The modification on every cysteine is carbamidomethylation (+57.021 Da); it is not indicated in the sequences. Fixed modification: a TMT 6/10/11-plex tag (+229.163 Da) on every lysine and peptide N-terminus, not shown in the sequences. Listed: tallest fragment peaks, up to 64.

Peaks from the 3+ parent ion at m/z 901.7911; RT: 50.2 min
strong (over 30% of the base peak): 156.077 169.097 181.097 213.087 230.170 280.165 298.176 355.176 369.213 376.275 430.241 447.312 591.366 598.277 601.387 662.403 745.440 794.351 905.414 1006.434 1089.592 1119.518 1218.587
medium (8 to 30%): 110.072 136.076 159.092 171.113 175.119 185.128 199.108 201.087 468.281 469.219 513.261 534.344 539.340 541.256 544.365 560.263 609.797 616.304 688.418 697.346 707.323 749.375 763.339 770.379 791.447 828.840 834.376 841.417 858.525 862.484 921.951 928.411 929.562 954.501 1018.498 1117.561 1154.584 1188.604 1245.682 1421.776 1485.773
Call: NM(ox)SESPDIVPTVAVLAAM(ox)ADGPTR, probability 99%
Molecular formula: C111[13C]4H192N29[15N]O40S2
Calculated mass: 2702.3458 Da
Mass error: +2.1 ppm
Backbone bonds with an ion: 14 of 23
From protein: 3-phosphoshikimate 1-carboxyvinyltransferase (aroA, A0ABX6NGV2)
Position in protein: 328-351
Organism: Oceanidesulfovibrio marinus
Precursor neutral mass: 2702.351 Da
Explained peaks:
175.119,y1
230.170,cleaved tag
280.165,int(VPT-H2O)
298.176,int(VPT)
369.213,int(PTVA)
430.241,y4
468.281,int(PTVAV)
616.304,y6
707.323,b4
763.339,y7
770.379,y8-CH4SO
794.351,b5
834.376,y8
841.417,y9-CH4SO
905.414,y9
954.501,y10-CH4SO
1006.434,b7
1018.498,y10
1117.561,y11
1119.518,b8
1154.584,b9-CH4SO
1188.604,y12
1218.587,b9
1421.776,y15-CH4SO
1485.773,y15

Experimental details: The biological source of the sample is Oceanidesulfovibrio marinus. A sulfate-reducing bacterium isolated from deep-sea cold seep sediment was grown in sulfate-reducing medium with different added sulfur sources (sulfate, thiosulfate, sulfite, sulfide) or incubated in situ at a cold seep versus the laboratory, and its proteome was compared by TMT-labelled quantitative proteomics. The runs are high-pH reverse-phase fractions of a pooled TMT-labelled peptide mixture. The sample: run type: fraction series; strain: CS1; material: cells. Enzyme used for proteolysis: trypsin. Recorded with HCD fragmentation (instrument: Q Exactive Plus).